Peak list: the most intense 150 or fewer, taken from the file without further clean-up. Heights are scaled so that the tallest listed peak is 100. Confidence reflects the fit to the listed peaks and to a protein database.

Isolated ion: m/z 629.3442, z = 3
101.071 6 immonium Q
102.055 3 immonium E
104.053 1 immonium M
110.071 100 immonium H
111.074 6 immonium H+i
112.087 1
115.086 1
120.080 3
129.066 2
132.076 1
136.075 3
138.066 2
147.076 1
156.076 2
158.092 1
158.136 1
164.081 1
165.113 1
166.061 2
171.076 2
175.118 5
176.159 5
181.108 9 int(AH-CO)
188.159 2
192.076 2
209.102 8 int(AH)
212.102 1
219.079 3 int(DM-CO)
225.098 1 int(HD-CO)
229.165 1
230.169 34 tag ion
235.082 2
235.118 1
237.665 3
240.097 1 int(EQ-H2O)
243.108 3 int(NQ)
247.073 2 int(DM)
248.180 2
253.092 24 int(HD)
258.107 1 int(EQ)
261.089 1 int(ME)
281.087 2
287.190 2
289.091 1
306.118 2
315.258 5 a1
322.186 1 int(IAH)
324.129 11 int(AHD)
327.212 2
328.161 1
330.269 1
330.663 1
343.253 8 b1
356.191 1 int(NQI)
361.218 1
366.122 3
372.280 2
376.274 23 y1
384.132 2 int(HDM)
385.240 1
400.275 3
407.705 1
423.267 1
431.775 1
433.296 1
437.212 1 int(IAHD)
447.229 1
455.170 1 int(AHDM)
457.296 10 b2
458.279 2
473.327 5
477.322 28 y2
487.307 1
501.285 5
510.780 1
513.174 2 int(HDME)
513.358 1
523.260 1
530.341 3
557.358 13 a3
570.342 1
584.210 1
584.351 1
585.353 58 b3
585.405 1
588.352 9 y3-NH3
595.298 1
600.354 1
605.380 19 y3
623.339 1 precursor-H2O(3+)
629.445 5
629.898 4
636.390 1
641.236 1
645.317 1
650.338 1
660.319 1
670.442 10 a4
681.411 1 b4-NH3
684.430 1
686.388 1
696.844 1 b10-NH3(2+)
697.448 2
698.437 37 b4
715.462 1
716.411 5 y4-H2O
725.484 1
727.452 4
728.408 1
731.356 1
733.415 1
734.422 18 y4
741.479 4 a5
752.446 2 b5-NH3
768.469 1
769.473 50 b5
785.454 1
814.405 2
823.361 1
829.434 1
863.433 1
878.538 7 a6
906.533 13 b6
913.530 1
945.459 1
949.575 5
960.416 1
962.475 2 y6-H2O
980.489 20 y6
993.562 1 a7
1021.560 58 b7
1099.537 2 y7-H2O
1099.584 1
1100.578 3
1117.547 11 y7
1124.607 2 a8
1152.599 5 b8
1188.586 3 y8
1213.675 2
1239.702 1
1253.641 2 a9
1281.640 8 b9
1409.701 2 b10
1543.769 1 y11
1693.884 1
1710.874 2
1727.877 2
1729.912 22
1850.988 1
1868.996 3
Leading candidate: (tmt)-INQIAHDMEQTK(tmt)
Reliability: near certain
Alternatives: nothing close
Calculated monoisotopic mass: 1885.0133 Da
Precursor mass error: -1.4 ppm
Backbone bonds with an ion: 11 of 11
Protein: Cilia- and flagella-associated protein 91 (NEMVEDRAFT_v1g166745, A7S5P5)
Location: 640-651
Organism: Nematostella vectensis
Measured neutral mass: 1885.011 Da
Residues whose order the peaks leave open: none

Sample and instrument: Species sampled: Nematostella vectensis. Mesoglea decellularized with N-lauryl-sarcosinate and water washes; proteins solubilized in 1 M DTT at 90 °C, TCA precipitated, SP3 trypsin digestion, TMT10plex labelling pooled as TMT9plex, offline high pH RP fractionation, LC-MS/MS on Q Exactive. Proteins were subjected to digestion with trypsin. The spectra were recorded on Q Exactive.